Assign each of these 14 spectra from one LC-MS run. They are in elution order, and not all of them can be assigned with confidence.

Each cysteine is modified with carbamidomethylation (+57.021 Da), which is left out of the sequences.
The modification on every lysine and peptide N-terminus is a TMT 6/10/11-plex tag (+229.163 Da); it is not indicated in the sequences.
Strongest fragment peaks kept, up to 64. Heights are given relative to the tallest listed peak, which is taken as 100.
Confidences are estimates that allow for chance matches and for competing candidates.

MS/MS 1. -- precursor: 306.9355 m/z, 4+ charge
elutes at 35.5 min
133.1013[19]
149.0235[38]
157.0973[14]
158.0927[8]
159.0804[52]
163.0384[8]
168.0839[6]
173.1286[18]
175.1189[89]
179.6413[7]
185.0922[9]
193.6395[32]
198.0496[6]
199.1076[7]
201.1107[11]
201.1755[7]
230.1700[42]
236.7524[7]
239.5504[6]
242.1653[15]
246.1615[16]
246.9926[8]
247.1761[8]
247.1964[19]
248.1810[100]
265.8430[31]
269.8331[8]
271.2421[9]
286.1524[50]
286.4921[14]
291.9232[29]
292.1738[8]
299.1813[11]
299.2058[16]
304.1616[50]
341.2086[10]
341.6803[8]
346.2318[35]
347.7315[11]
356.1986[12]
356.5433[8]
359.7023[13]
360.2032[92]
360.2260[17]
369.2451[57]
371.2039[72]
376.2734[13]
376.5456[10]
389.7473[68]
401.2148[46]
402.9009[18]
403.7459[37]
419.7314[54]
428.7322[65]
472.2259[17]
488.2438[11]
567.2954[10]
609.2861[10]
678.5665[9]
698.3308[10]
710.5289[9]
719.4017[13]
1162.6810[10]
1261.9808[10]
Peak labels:
- y1, 175.1189
- y2, 304.1616
- y3, 401.2148
- y3(2+), 201.1107
- y4, 488.2438
- y6(2+), 371.2039
- y7(2+), 419.7314
- b1(2+), 193.6395
- b2(2+), 242.1653
- b4(3+), 246.1615
- y1-NH3, 158.0927
- y2-H2O, 286.1524
- b4-NH3(2+), 360.2260
- b5-NH3(2+), 403.7459
- intact tag, 230.1700
Possible identities:
1) RPPRSPER picked at isotope +1 (99%)
Modifications: only the fixed ones; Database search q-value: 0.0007; Source protein: NHS-like protein 3 (NHSL3, Q9P206); Precursor neutral mass: 1223.713 Da (M+1 peak)

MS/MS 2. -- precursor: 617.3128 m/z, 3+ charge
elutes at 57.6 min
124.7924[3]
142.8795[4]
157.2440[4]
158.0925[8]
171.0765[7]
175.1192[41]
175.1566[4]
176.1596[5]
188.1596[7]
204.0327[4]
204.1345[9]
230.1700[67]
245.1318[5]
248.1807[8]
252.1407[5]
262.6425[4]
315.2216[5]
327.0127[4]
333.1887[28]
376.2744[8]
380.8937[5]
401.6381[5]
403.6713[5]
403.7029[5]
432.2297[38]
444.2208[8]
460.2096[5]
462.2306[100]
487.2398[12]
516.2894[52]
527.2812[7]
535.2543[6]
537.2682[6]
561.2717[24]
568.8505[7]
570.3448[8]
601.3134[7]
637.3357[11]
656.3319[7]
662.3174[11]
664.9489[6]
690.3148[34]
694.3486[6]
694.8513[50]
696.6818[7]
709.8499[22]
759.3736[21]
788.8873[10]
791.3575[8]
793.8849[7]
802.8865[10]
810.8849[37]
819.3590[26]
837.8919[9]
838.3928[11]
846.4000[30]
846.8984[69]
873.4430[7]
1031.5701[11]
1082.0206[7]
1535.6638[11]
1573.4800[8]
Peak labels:
- y1, 175.1192
- y3, 333.1887
- y4, 462.2306
- y7, 1031.5701
- y7(2+), 516.2894
- y10(2+), 709.8499
- b2, 432.2297
- b3, 561.2717
- b4, 690.3148
- b5, 819.3590
- b7(2+), 637.3357
- b8(2+), 694.8513
- b9(2+), 759.3736
- b10(2+), 802.8865
- y1-NH3, 158.0925
- y4-H2O, 444.2208
- b10-H2O(2+), 793.8849
- a4, 662.3174
- a5, 791.3575
- internal-PKD, 570.3448
- intact tag, 230.1700
Possible identities:
1) SDEEEPKDESAR (99%)
Modifications: only the fixed ones; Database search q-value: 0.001; Source protein: Membrane-associated progesterone receptor component 1 (PGRMC1, O00264); Precursor neutral mass: 1848.917 Da; Specificity: one end was not made by the enzyme

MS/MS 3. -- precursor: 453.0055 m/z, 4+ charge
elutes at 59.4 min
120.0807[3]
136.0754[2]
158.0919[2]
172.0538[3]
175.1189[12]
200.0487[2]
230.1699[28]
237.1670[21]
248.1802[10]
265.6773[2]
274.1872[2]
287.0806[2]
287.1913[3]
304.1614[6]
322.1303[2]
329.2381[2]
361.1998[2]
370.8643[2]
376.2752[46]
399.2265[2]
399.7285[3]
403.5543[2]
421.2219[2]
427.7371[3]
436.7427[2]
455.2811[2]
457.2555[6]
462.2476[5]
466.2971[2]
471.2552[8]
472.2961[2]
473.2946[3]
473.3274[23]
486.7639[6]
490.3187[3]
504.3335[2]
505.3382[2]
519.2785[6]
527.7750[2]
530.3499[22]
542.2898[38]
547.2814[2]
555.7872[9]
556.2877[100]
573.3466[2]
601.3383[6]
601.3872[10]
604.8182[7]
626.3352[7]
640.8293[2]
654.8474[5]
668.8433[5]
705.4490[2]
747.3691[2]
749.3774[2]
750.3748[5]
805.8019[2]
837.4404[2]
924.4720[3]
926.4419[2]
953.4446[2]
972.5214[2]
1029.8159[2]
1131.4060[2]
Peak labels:
- y1, 376.2752
- y2, 473.3274
- y2(2+), 237.1670
- y3, 530.3499
- y3(2+), 265.6773
- y4, 601.3872
- b1, 287.1913
- b3, 455.2811
- b6(2+), 399.2265
- b7(2+), 427.7371
- b8(2+), 471.2552
- b9(2+), 527.7750
- b10(2+), 556.2877
- b11(2+), 604.8182
- b13(2+), 668.8433
- b7-NH3, 837.4404
- b8-NH3, 924.4720
- b8-H2O(2+), 462.2476
- b10-H2O(2+), 547.2814
- intact tag, 230.1699
Possible identities:
1) GPAGERGSP(ox)GPAGPK (90%)
Modifications: oxidation on P9; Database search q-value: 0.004; Source protein: Collagen alpha-1(I) chain (COL1A1, P02452); Precursor neutral mass: 1807.993 Da

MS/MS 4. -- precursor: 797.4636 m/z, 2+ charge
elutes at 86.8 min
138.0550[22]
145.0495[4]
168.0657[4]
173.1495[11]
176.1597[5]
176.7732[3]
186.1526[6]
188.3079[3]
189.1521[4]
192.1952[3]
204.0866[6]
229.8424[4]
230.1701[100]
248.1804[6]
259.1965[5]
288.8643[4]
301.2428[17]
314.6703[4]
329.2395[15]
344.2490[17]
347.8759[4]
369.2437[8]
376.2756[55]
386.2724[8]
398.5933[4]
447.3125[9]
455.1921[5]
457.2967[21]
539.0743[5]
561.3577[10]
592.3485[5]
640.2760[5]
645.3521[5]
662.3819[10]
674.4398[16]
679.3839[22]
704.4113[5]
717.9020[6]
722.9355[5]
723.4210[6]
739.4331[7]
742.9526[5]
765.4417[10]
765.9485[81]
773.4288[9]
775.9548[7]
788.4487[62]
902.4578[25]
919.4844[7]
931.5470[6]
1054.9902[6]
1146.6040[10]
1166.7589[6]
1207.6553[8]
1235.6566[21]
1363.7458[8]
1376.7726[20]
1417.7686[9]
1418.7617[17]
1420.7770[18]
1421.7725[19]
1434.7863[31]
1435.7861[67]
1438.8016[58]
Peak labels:
- y1, 376.2756
- y2, 447.3125
- y3, 561.3577
- y4, 674.4398
- y6, 931.5470
- y8, 1207.6553
- b1, 386.2724
- b3, 662.3819
- b5, 919.4844
- b7, 1146.6040
- b3-NH3, 645.3521
- b5-NH3, 902.4578
- parent-NH3(2+), 788.4487
- intact tag, 230.1701
Possible identities:
1) RFEQEINAK picked at isotope +1 (99%)
Modifications: only the fixed ones; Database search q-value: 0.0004; Source protein: Serine/threonine-protein kinase 10 (STK10, O94804); Precursor neutral mass: 1592.913 Da (M+1 peak)

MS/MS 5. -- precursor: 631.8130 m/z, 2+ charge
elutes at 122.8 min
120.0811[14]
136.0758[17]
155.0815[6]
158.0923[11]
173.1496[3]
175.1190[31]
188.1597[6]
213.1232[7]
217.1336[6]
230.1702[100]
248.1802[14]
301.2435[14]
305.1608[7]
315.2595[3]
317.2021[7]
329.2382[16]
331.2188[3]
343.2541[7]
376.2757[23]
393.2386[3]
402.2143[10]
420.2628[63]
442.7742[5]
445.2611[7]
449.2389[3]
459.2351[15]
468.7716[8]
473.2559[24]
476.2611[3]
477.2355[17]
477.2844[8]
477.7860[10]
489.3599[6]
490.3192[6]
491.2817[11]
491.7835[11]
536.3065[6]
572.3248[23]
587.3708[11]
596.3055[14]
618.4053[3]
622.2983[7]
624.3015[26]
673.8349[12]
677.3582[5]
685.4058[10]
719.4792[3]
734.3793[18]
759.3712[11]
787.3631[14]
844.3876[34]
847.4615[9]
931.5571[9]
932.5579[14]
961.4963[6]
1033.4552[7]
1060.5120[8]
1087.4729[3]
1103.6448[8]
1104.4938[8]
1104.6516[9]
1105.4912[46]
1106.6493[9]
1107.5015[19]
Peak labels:
- y1, 175.1190
- y4, 476.2611
- b1, 317.2021
- b2, 477.2355
- b3, 624.3015
- b4, 787.3631
- b5, 844.3876
- y1-NH3, 158.0923
- y2-NH3, 305.1608
- y3-NH3, 402.2143
- y4-NH3, 459.2351
- y5-NH3, 622.2983
- a2, 449.2389
- a3, 596.3055
- a4, 759.3712
- imm F, 120.0811
- imm Y, 136.0758
- intact tag, 230.1702
Possible identities:
1) SCFYGPFR (99%)
Modifications: only the fixed ones; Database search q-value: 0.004; Source protein: Delta-aminolevulinic acid dehydratase (ALAD, P13716); Precursor neutral mass: 1261.611 Da; Specificity: one end was not made by the enzyme

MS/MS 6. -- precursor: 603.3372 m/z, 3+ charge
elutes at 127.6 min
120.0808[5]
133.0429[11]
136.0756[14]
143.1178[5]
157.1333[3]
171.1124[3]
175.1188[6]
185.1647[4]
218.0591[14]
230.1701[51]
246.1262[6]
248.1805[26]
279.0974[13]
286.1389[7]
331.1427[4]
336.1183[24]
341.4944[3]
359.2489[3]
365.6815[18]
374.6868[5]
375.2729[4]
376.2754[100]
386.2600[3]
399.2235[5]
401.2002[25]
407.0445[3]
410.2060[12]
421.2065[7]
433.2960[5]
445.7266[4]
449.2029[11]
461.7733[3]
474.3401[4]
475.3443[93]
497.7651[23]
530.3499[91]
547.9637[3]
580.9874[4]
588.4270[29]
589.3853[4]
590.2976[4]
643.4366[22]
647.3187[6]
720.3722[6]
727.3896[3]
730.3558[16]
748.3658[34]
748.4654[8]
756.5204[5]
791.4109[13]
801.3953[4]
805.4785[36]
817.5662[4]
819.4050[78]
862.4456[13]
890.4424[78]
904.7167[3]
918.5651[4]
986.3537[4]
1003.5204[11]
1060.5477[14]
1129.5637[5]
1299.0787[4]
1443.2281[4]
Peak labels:
- y1, 376.2754
- y2, 475.3443
- y3, 588.4270
- y4, 748.4654
- y5, 805.4785
- y6, 918.5651
- b4, 590.2976
- b5, 647.3187
- b6, 748.3658
- b7, 819.4050
- b8, 890.4424
- b9, 1003.5204
- b10, 1060.5477
- y1-NH3, 359.2489
- b6-H2O, 730.3558
- b7-H2O, 801.3953
- a6, 720.3722
- a7, 791.4109
- a8, 862.4456
- internal-LG-CO, 143.1178
- internal-LG, 171.1124
- internal-GC, 218.0591
- internal-LGC, 331.1427
- imm C(cam), 133.0429
- intact tag, 230.1701
Possible identities:
1) ST(fo)SGGTAALGCLVK (35%)
2) STS(fo)GGTAALGCLVK (30%)
3) S(fo)TSGGTAALGCLVK (25%)
Too few site-determining ions to place the modification firmly.
Precursor neutral mass: 1806.990 Da

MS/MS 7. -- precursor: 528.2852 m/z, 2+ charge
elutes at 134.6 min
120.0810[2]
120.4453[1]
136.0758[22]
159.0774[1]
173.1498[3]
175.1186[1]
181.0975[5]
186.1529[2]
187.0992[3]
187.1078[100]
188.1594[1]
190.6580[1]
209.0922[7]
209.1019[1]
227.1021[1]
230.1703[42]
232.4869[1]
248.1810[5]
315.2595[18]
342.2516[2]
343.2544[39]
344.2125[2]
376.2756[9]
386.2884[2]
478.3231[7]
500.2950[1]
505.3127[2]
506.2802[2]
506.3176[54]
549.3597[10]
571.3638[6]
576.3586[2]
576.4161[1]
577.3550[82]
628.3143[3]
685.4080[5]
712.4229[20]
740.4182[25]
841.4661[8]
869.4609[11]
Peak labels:
- y2, 187.1078
- b1, 343.2544
- b2, 506.3176
- b3, 577.3550
- b4, 740.4182
- b5, 869.4609
- a1, 315.2595
- a2, 478.3231
- a3, 549.3597
- a4, 712.4229
- a5, 841.4661
- internal-EP-H2O, 209.0922
- internal-EP, 227.1021
- imm Y, 136.0758
- intact tag, 230.1703
Possible identities:
1) LYAYEPA (90%)
Modifications: only the fixed ones; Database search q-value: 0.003; Source protein: Anterior gradient protein 2 homolog (AGR2, O95994); Precursor neutral mass: 1054.556 Da; Specificity: one end was not made by the enzyme

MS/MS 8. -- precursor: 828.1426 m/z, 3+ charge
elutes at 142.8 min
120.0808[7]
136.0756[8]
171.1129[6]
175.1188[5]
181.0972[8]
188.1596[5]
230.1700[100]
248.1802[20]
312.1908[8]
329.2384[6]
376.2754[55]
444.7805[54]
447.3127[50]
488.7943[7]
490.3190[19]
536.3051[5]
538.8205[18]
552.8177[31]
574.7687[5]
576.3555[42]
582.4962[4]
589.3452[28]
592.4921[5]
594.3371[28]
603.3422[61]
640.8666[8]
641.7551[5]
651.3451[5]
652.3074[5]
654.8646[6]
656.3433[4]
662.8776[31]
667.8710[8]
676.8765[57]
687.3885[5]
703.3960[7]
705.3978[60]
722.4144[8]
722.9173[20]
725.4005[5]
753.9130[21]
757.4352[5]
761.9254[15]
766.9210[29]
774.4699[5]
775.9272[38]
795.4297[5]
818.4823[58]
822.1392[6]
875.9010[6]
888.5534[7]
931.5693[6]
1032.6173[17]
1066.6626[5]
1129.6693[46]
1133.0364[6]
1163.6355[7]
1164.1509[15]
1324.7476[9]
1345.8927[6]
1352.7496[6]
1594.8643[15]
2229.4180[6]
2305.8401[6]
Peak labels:
- y1, 376.2754
- y2, 447.3127
- y3, 576.3555
- y4, 705.3978
- y5, 818.4823
- y6, 931.5693
- y7, 1032.6173
- y8, 1129.6693
- y11(2+), 753.9130
- b1, 329.2384
- b4, 888.5534
- b4(2+), 444.7805
- b6(2+), 552.8177
- b7(2+), 603.3422
- b8, 1352.7496
- b8(2+), 676.8765
- b9(2+), 725.4005
- b10(2+), 775.9272
- y4-H2O, 687.3885
- b7-H2O(2+), 594.3371
- b8-H2O(2+), 667.8710
- b10-H2O(2+), 766.9210
- a8, 1324.7476
- internal-PTI, 312.1908
- imm F, 120.0808
- intact tag, 230.1700
Possible identities:
1) VSKN(deam)SETFPTILEEAK picked at isotope +1 (90%)
Modifications: deamidation on N4; Source protein: Protein diaphanous homolog 1 (DIAPH1, O60610); Precursor neutral mass: 2481.406 Da (M+1 peak)

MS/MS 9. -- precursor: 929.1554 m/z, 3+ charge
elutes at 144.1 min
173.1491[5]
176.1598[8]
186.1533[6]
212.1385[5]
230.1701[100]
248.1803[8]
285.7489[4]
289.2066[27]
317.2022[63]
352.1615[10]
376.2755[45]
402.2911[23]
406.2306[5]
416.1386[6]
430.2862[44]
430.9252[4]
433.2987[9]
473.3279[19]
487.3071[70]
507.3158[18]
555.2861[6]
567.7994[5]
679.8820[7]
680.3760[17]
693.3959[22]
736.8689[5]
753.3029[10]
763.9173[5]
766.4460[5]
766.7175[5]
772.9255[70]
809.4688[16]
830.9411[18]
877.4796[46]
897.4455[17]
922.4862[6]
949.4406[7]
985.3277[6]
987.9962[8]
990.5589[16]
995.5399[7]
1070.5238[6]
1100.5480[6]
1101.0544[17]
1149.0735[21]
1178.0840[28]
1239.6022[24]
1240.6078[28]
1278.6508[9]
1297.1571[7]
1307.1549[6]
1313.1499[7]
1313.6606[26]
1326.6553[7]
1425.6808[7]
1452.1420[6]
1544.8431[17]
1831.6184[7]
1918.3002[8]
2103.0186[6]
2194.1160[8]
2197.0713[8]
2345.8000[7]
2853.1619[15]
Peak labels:
- y1, 376.2755
- y2, 507.3158
- y3, 693.3959
- y5, 877.4796
- y6, 990.5589
- y9(2+), 679.8820
- y11, 1544.8431
- y11(2+), 772.9255
- y15(2+), 987.9962
- y16, 2103.0186
- y17(2+), 1100.5480
- y18(2+), 1149.0735
- b1, 317.2022
- b2, 430.2862
- b3, 487.3071
- b6, 809.4688
- b8, 995.5399
- b10, 1239.6022
- b15(2+), 897.4455
- y11-H2O(2+), 763.9173
- a1, 289.2066
- a2, 402.2911
- parent-H2O(3+), 922.4862
- intact tag, 230.1701
- y17(2+) isotope, 1101.0544
- b10 isotope, 1240.6078
Possible identities:
1) SLGPPQGEEDSVPRDLPSWMK picked at isotope +2 (99%)
Modifications: only the fixed ones; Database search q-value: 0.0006; Source protein: DNA-dependent protein kinase catalytic subunit (PRKDC, P78527); Precursor neutral mass: 2784.444 Da (M+2 peak)

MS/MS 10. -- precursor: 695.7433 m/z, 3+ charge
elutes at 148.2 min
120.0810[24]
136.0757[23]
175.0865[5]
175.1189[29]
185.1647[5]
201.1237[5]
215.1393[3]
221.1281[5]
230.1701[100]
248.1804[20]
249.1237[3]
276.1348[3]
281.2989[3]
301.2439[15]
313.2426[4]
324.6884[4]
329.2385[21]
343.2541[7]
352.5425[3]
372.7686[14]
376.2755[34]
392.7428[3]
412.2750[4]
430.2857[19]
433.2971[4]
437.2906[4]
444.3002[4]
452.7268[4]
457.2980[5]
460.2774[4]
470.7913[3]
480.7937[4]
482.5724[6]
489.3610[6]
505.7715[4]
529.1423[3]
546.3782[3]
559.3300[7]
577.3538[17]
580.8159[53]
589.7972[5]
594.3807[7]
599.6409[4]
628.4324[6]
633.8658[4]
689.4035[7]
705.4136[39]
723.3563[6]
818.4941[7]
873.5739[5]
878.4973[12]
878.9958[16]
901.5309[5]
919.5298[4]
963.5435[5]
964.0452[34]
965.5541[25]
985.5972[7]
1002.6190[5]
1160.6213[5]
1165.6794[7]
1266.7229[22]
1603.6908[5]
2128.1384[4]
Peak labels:
- y1, 175.1189
- y4(2+), 372.7686
- y5, 873.5739
- y5(2+), 437.2906
- y6, 1002.6190
- y7, 1165.6794
- y8, 1266.7229
- y8(2+), 633.8658
- y12(2+), 878.4973
- b1, 329.2385
- b2, 430.2857
- b3, 577.3538
- b4, 705.4136
- b5, 818.4941
- y3-NH3, 628.4324
- y6-NH3, 985.5972
- b2-H2O, 412.2750
- b6-H2O, 901.5309
- a1, 301.2439
- parent-H2O(3+), 689.4035
- internal-LT, 215.1393
- internal-TF-CO, 221.1281
- internal-TF, 249.1237
- internal-FQ, 276.1348
- imm F, 120.0810
- imm Y, 136.0757
- intact tag, 230.1701
- y12(2+) isotope, 878.9958
Possible identities:
1) VTFQLTYEEVLKR picked at isotope +1 (99%)
Modifications: only the fixed ones; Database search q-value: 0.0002; Source protein: Inter-alpha-trypsin inhibitor heavy chain H1 (ITIH1, P19827); Precursor neutral mass: 2084.208 Da (M+1 peak)

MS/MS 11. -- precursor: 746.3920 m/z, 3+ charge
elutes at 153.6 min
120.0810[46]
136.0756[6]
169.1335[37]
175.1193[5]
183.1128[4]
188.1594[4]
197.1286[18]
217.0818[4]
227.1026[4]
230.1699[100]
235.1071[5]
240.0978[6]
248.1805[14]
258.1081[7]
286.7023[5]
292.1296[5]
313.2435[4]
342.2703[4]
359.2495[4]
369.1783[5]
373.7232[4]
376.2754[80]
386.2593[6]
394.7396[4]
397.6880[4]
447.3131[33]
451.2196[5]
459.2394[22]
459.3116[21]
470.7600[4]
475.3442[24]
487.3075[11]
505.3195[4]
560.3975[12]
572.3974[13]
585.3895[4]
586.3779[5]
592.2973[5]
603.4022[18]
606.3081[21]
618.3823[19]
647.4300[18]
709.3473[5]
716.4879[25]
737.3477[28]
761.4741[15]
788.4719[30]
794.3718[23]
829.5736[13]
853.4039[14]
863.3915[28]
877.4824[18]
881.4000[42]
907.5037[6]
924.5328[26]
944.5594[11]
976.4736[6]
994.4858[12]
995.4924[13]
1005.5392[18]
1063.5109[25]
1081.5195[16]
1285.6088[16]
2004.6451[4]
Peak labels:
- y1, 376.2754
- b2, 459.2394
- b3, 606.3081
- b4, 737.3477
- b5, 794.3718
- b6, 881.4000
- b7, 994.4858
- b8, 1081.5195
- b10, 1285.6088
- y1-NH3, 359.2495
- y2-CH4SO, 459.3116
- y3-CH4SO, 572.3974
- y3-H2O, 618.3823
- y5-CH4SO, 788.4719
- y7-CH4SO, 944.5594
- b6-H2O, 863.3915
- b7-H2O, 976.4736
- b8-H2O, 1063.5109
- a6, 853.4039
- internal-SFG, 292.1296
- imm F, 120.0810
- intact tag, 230.1699
- b7 isotope, 995.4924
Possible identities:
1) NDFMGSLSFGVSELM(ox)K picked at isotope +1 (90%)
Modifications: oxidation on M15; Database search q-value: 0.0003; Source protein: Protein kinase C alpha type (PRKCA, P17252); Precursor neutral mass: 2236.154 Da (M+1 peak)

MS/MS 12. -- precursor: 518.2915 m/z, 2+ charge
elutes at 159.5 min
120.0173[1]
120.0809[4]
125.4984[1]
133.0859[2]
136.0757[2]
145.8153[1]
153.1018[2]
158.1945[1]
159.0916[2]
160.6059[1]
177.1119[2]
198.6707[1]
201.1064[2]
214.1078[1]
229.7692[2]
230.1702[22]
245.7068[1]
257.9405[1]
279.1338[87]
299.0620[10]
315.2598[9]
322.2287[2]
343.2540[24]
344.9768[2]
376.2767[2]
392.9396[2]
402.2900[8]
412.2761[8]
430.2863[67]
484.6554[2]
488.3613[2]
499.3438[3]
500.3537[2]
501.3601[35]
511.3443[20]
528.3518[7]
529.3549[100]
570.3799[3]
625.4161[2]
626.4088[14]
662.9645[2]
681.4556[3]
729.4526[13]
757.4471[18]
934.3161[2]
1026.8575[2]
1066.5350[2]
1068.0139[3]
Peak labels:
- y2, 279.1338
- b1, 343.2540
- b2, 430.2863
- b3, 529.3549
- b4, 626.4088
- b5, 757.4471
- b2-H2O, 412.2761
- b3-H2O, 511.3443
- a1, 315.2598
- a2, 402.2900
- a3, 501.3601
- a5, 729.4526
- imm Y, 136.0757
- intact tag, 230.1702
Possible identities:
1) LSVPMPY (90%)
Modifications: only the fixed ones; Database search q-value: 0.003; Source protein: Neutrophil cytosol factor 2 (NCF2, P19878); Precursor neutral mass: 1034.568 Da; Specificity: one end was not made by the enzyme

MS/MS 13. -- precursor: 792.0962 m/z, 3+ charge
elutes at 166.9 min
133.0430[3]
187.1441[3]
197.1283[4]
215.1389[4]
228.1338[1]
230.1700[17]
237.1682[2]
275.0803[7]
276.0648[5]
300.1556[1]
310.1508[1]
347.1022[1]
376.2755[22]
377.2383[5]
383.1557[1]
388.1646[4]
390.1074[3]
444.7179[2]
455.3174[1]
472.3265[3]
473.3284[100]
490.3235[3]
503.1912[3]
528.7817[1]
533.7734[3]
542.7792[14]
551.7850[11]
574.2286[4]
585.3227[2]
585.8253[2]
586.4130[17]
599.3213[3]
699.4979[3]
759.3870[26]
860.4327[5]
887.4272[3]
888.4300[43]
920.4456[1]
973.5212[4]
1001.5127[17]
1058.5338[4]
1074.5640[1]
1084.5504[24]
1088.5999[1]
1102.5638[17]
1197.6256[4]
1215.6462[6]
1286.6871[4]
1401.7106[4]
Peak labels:
- y1, 376.2755
- y2, 473.3284
- y2(2+), 237.1682
- y3, 586.4130
- y4, 699.4979
- y7, 1088.5999
- b1, 377.2383
- b2, 490.3235
- b5, 759.3870
- b6, 888.4300
- b7, 1001.5127
- b8, 1102.5638
- b9, 1215.6462
- b10, 1286.6871
- b11, 1401.7106
- y2-H2O, 455.3174
- b8-H2O, 1084.5504
- b9-H2O, 1197.6256
- a6, 860.4327
- a7, 973.5212
- a8, 1074.5640
- internal-LT-CO, 187.1441
- internal-LT-H2O, 197.1283
- internal-LT, 215.1389
- internal-NL, 228.1338
- internal-CN, 275.0803
- internal-DC, 276.0648
- internal-LAD, 300.1556
- internal-ADC, 347.1022
- internal-LDGN(-nh3), 383.1557
- internal-CNL, 388.1646
- internal-DCN, 390.1074
- internal-DCNL, 503.1912
- imm C(cam), 133.0430
- intact tag, 230.1700
Possible identities:
1) FLDGN(-nh3)ELTLADCNLLPK (70%)
Precursor neutral mass: 2373.267 Da

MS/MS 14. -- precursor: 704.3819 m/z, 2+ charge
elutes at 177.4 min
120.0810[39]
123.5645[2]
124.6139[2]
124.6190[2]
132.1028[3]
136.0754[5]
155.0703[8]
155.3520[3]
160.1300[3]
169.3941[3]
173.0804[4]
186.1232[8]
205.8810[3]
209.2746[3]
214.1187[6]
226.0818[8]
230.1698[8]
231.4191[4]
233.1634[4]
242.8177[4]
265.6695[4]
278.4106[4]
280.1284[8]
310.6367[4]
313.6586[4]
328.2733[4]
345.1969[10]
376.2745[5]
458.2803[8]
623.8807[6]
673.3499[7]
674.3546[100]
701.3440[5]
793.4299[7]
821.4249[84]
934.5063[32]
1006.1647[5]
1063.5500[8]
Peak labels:
- y1, 132.1028
- b1, 345.1969
- b2, 458.2803
- b4, 674.3546
- b5, 821.4249
- b6, 934.5063
- b7, 1063.5500
- a5, 793.4299
- internal-NV-CO, 186.1232
- internal-NV, 214.1187
- imm F, 120.0810
- intact tag, 230.1698
Possible identities:
1) DLTDFLENVL (99%)
Modifications: only the fixed ones; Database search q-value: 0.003; Source protein: Collagen alpha-3(VI) chain (COL6A3, P12111); Precursor neutral mass: 1406.749 Da; Specificity: one end was not made by the enzyme

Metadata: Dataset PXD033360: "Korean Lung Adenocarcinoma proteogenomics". Organism(s): Homo sapiens. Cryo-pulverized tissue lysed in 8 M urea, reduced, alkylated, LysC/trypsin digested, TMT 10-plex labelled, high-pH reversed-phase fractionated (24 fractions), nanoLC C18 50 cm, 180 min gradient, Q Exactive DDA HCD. Experimental condition: material: lung tissue; clinical group: never-smoker lung adenocarcinoma without EGFR or ALK alteration; extract: tryptic peptides, high-pH reversed-phase fraction, global proteome; fraction: 12. The digesting enzyme was trypsin. Acquired on Q Exactive with HCD.